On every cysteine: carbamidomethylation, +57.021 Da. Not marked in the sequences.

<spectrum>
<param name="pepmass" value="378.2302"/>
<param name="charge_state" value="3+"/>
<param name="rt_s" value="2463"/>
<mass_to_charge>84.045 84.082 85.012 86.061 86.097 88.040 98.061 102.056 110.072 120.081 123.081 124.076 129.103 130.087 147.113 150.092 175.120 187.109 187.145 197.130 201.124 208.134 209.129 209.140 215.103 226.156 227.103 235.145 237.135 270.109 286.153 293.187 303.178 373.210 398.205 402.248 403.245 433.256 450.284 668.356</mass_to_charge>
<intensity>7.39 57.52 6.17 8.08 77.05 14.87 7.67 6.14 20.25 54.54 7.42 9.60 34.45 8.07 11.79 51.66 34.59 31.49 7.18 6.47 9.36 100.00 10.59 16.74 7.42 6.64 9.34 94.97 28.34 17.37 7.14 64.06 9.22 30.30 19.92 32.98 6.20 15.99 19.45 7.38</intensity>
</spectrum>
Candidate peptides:
1) HVPVITLPEK (prob. 0.90)
Chemical formula: C53H89N13O14
Monoisotopic mass: 1131.6652 Da
Mass error: +3.2 ppm
Explained intensity: 35%
From protein: Putative superoxide reductase (KsCSTR_48350, Q1PVQ5)
Protein positions: 24-33
Taxon: Kuenenia stuttgartiensis
Labelled peaks: 84.05 -> immonium E-H2O; 84.08 -> immonium K-NH3; 86.10 -> immonium L/I; 102.06 -> immonium E; 110.07 -> immonium H; 129.10 -> y1-H2O; 130.09 -> y1-NH3; 147.11 -> y1; 187.11 -> y3^2+; 209.14 -> a2; 237.14 -> b2; 373.21 -> y3; 433.26 -> b4

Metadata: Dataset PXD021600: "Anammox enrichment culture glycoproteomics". Species listed for the study: Candidatus Kuenenia stuttgartensis and Candidatus Brocadia sapporoensis. The sample: material: enrichment culture biomass. Peptides were produced with trypsin as the protease. Instrument: Q Exactive, HCD.